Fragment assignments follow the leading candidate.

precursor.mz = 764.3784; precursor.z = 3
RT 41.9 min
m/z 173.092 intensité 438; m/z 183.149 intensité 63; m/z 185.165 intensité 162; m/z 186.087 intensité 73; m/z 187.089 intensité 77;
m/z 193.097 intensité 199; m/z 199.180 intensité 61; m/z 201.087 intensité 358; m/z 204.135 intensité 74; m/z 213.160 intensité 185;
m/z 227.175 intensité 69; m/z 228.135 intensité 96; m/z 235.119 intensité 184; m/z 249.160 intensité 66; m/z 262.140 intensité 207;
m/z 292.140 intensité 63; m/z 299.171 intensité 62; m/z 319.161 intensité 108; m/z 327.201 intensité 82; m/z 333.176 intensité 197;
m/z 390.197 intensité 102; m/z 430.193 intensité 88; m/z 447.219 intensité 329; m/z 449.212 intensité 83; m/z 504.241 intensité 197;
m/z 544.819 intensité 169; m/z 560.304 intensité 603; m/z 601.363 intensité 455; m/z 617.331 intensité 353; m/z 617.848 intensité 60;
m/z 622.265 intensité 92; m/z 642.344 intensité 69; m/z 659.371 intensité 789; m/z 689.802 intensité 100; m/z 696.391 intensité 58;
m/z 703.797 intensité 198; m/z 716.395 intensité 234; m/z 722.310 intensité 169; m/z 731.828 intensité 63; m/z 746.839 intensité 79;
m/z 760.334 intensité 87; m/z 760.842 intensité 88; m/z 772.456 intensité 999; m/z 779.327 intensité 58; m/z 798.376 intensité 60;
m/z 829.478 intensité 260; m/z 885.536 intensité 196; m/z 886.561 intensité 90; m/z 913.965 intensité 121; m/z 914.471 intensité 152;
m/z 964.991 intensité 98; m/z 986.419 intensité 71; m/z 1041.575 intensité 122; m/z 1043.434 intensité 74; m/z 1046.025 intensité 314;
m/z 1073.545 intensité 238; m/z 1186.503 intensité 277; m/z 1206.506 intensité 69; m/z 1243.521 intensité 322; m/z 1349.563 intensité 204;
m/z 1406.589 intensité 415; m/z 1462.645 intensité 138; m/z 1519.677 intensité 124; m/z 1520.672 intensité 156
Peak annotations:
262.140: y2
333.176: y3
447.219: y4
560.304: y5
659.371: y6
772.456: y7
885.536: y8
913.965: y16++
1046.025: y18++
201.087: b2
798.376: b7
1243.521: b11
622.265: b11++
1406.589: b12
703.797: b12++
1519.677: b13
760.334: b13++
430.193: y4-NH3
642.344: y6-NH3
173.092: a2
185.165: internal-IV-CO
186.087: internal-NA
199.180: internal-II-CO
213.160: internal-IV
227.175: internal-II
228.135: internal-LN
235.119: internal-PH
299.171: internal-LNA
327.201: internal-VLN
760.842: b13++ isotope
914.471: y16++ isotope
1520.672: b13 isotope
Call: AEYTPHVD[Carbamidomethyl]TGDYIIVLNADK, 35%; alternatively AEYTPHVDTGD[Carbamidomethyl]YIIVLNADK, 30%; alternatively AEYTPH[Carbamidomethyl]VDTGDYIIVLNADK, 5%
Measured neutral mass: 2290.113 Da

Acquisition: Sample details: method: data-dependent acquisition. The sample was digested using trypsin. Frag. method: HCD.